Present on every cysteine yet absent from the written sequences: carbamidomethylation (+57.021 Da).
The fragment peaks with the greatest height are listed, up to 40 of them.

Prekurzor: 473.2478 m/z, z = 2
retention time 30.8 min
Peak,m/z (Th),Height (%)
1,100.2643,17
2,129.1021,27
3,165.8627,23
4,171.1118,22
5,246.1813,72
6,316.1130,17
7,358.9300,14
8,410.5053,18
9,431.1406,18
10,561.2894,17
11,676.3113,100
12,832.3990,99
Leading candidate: LGVDEADVK [0.99]
PTMs: none | Elemental formula: C40H68N10O16 | Monoisotopic mass: 944.4815 Da | Share of listed intensity explained: 84% | Bonds covered: 5 of 8 | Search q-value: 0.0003 | Taxon: Bacillus amyloliquefaciens | Neutral mass: 944.481 Da | Order taken from the database: E5-D7, V8-K9
Ion assignments: 129.10 -> y1-H2O | 171.11 -> b2 | 246.18 -> y2 | 316.11 -> internal DEA | 431.14 -> internal DEAD | 561.29 -> y5 | 676.31 -> y6 | 832.40 -> y8

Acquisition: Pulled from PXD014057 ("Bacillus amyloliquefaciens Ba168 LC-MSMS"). The sample was obtained from Bacillus amyloliquefaciens. Culture supernatant proteins precipitated with ammonium sulfate, FASP digestion with trypsin, C18 desalting; nanoLC-MS/MS on C18 (60 min gradient) with Q Exactive, positive mode, data-dependent top10 HCD. Digestion of the proteins employed trypsin. Run on Q Exactive.